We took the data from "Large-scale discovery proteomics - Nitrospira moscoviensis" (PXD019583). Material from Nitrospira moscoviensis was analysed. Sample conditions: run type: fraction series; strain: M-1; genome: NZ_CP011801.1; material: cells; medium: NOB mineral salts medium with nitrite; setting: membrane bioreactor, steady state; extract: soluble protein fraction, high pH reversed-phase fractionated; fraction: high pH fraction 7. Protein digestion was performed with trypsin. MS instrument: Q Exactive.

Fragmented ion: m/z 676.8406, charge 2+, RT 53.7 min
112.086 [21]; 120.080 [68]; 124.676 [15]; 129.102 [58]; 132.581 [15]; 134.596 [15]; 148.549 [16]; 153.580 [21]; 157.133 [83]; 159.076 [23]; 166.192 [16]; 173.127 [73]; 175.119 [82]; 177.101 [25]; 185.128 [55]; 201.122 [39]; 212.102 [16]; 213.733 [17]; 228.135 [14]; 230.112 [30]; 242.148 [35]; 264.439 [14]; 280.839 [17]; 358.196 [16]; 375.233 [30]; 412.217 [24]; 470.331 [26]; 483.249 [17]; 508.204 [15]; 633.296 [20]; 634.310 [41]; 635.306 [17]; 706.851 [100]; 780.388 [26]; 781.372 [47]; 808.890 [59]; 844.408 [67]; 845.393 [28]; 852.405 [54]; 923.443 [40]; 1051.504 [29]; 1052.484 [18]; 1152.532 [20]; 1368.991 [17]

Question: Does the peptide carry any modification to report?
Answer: No reportable modification.

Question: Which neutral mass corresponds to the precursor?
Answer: Taking the proton mass 1.00728 off the m/z and then multiplying by 2 gives 1351.667 Da.

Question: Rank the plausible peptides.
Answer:
- SLTGAAAFGSDSLR | 0.99

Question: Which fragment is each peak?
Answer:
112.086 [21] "imm. R-NH3"; 120.080 [68] "imm. F"; 124.676 [15] "none"; 129.102 [58] "none"; 132.581 [15] "none"; 134.596 [15] "none"; 148.549 [16] "none"; 153.580 [21] "none"; 157.133 [83] "none"; 159.076 [23] "none"; 166.192 [16] "none"; 173.127 [73] "a_2"; 175.119 [82] "y_1"; 177.101 [25] "none"; 185.128 [55] "none"; 201.122 [39] "b_2"; 212.102 [16] "int(TGA-H2O)"; 213.733 [17] "none"; 228.135 [14] "none"; 230.112 [30] "int(TGA)"; 242.148 [35] "none"; 264.439 [14] "none"; 280.839 [17] "none"; 358.196 [16] "none"; 375.233 [30] "y_3"; 412.217 [24] "b_5-H2O"; 470.331 [26] "none"; 483.249 [17] "b_6-H2O"; 508.204 [15] "none"; 633.296 [20] "none"; 634.310 [41] "y_6"; 635.306 [17] "none"; 706.851 [100] "none"; 780.388 [26] "none"; 781.372 [47] "y_7"; 808.890 [59] "none"; 844.408 [67] "none"; 845.393 [28] "b_10-H2O"; 852.405 [54] "y_8"; 923.443 [40] "y_9"; 1051.504 [29] "y_11"; 1052.484 [18] "none"; 1152.532 [20] "y_12"; 1368.991 [17] "none"

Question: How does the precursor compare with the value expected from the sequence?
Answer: Theory gives m/z 676.8439; the error is then -4.8 ppm.

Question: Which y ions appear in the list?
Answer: y1, y3, y6, y7, y8, y9, y11 and y12.

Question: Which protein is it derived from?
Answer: Uncharacterized protein (NITMOv2_3924, A0A0K2GHH2), residues 62 to 75.

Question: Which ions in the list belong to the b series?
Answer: b2.